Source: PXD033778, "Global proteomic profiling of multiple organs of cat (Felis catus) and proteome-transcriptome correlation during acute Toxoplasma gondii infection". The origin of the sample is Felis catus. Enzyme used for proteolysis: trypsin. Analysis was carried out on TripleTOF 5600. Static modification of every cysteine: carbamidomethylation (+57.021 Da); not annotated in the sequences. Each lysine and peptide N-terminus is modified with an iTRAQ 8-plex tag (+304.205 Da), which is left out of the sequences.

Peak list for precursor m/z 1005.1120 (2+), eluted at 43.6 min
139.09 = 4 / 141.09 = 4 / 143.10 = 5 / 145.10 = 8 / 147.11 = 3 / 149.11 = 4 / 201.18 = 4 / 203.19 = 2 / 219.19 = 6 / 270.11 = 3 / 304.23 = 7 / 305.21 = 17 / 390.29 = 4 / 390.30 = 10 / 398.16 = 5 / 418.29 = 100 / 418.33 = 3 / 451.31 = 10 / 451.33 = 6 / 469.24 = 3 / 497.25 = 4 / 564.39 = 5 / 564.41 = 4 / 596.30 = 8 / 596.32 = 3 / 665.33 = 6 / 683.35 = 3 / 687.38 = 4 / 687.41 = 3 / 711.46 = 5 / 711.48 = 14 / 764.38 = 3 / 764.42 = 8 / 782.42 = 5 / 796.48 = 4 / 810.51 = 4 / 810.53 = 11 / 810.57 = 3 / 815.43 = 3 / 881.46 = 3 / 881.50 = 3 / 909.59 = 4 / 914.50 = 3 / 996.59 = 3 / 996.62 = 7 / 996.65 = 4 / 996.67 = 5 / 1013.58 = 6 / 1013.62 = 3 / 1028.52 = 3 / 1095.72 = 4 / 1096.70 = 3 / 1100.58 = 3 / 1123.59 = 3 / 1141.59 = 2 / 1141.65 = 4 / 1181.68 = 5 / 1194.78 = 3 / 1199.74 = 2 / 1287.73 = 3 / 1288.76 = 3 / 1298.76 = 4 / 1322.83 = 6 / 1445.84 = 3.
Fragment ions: [(270.11, "internal-PGD"), (390.30, "a1+"), (418.29, "b1+"), (451.31, "y1+"), (687.41, "b4+"), (711.48, "y3+"), (796.48, "y12++"), (810.53, "y4+"), (909.59, "y5+"), (996.59, "prec-NH3++"), (996.65, "y6+"), (1013.58, "b7+"), (1095.72, "y7+"), (1181.68, "b9-H2O+"), (1194.78, "y8+"), (1298.76, "b10+"), (1322.83, "y9+"), (1445.84, "b11+")]
Match: IPGDQVVSVVFIK, 99%
Precursor error: -4.4 ppm
Cleavages seen: 10 of 12
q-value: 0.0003
Protein match: Heparan sulfate proteoglycan 2 (HSPG2, A0ABI8AJX6)
Protein positions: 126-138
Taxon: Felis catus
Precursor neutral mass: 2008.209 Da